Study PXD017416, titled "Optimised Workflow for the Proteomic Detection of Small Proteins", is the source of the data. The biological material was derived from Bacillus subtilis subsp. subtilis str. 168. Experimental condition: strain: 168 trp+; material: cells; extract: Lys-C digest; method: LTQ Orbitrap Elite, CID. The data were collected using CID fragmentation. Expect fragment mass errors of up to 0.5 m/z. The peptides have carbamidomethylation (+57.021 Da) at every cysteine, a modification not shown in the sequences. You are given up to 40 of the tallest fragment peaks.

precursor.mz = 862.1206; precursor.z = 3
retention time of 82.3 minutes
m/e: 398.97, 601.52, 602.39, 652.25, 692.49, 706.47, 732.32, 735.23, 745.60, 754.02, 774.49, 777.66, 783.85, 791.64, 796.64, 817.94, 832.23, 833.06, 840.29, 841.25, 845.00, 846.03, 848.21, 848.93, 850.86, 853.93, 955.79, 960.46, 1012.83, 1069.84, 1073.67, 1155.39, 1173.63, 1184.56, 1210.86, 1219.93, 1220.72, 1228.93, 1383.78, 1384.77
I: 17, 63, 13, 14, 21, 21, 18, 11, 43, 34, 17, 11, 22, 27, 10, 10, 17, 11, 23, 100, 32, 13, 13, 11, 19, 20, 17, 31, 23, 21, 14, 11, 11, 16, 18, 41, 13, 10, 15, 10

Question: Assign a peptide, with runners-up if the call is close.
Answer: IARAIRDEFEPIGLNTLNNNGEK
P(correct): 99%
Also possible: none found

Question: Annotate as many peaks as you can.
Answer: b7(2+) (398.97); b10(2+) (601.52); y13(2+) (692.49); b12(2+) (706.47); b13(2+) (735.23); b14(2+) (791.64); b7 (796.64); b15(2+) (848.93); b17(2+) (955.79); b18(2+) (1012.83); b19(2+) (1069.84); b21(2+) (1155.39); y11 (1173.63); b10-17 (1184.56); b22-18(2+) (1210.86); b22(2+) (1219.93); y13 (1383.78); y13 13C (1384.77)